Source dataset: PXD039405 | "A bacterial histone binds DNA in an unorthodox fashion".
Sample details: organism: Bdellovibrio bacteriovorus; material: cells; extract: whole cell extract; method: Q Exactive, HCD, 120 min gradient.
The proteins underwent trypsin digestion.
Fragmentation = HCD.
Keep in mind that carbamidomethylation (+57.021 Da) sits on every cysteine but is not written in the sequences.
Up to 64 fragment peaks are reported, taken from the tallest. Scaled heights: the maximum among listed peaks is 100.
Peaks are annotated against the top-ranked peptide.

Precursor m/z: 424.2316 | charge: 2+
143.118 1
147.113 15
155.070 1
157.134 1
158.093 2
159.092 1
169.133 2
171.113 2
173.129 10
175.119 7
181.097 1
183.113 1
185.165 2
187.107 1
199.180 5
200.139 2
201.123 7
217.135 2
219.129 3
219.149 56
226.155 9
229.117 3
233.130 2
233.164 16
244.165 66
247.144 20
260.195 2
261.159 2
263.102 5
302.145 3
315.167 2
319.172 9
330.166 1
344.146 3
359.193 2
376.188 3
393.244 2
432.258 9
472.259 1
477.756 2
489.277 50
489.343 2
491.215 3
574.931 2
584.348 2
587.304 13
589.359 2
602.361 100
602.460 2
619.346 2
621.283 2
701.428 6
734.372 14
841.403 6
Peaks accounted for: {"y2": 244.165, "a2": 233.164, "y1": 147.113, "y6": 734.372, "y5": 587.304, "y2-H2O": 226.155, "b3": 376.188, "int FDLD": 491.215, "int DLD": 344.146, "b2": 261.159, "y3": 359.193}
Putative peptide: IFDLDPK
Match confidence: firm
PTMs: none
Elemental formula: C40H62N8O12
Error: -0.1 ppm
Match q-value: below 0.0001
Observed mass: 846.449 Da